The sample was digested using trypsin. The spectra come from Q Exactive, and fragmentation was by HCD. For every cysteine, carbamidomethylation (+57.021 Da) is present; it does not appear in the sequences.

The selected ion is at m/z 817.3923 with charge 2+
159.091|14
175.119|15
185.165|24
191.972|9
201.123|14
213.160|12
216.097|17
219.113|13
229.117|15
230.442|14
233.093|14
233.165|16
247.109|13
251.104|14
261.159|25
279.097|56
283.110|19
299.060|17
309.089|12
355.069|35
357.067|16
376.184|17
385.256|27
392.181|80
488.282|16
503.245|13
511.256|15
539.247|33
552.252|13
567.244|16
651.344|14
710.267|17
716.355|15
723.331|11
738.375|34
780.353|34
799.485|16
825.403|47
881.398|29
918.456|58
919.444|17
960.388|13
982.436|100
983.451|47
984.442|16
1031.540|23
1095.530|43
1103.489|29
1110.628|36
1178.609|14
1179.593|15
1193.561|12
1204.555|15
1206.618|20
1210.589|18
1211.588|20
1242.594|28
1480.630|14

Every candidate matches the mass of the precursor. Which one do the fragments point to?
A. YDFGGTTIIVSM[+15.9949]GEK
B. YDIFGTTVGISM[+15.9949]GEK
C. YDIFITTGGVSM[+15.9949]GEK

Option: C; peptide: YDIFITTGGVSM[+15.9949]GEK.

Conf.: near certain
Annotation:
567.244,y5+
723.331,y7+ +GV
780.353,y8+ +G
881.398,y9+ +T
1095.530,y11+ +IT
1242.594,y12+ +F
279.097,b2+ +YD
392.181,b3+ +I
539.247,b4+ +F
503.245,y5-CH4SO+
716.355,y8-CH4SO+
251.104,a2+
511.256,a4+
216.097,TGG internal
376.184,DIF internal